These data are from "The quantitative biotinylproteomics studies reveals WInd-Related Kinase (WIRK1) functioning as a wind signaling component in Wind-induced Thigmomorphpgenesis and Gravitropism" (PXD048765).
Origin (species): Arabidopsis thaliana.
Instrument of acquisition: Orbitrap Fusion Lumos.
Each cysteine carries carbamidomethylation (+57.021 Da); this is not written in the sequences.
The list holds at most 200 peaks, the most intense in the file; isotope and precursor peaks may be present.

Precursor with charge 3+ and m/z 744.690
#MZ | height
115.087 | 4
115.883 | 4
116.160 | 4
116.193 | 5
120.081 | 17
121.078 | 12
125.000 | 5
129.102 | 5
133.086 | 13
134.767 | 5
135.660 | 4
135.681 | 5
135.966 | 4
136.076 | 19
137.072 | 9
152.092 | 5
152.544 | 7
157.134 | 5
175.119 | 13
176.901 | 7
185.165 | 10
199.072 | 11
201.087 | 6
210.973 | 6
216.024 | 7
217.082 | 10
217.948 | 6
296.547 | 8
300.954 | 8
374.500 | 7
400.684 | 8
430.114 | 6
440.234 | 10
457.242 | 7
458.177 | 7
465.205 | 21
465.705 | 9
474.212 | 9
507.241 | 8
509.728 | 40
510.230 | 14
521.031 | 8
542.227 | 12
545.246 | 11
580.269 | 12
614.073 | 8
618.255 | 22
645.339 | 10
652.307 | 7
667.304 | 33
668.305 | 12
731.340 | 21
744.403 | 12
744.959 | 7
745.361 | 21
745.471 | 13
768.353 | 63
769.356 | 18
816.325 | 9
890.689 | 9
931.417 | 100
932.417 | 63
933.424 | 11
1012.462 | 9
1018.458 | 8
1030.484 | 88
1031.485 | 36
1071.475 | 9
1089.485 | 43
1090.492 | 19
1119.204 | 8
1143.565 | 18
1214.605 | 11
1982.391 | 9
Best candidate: DQM(+15.99)NLLSEAAIVYTSEFER (confidence 99%)
Modified residues: oxidation on M3
Molecular formula: C96H150N24O35S
Theoretical neutral mass: 2231.0416 Da
Residues whose order the peaks leave open: D1-L5, S7-A9, E16-E18
Assigned peaks:
931.417,y7
1030.484,y8
768.353,y6
932.417,y7 isotope
1089.485,b10
1031.485,y8 isotope
667.304,y5
618.255,b5
731.340,b6
465.205,internal TSEF
1090.492,b10 isotope
136.076,Imm-Y
769.356,y6 isotope
1143.565,y9
120.081,Imm-F
175.119,y1
580.269,y4
668.305,y5 isotope
1214.605,y10
933.424,y7 2nd isotope
199.072,internal SE-H2O
217.082,internal SE
1071.475,b10-H2O
1018.458,b9
201.087,internal EA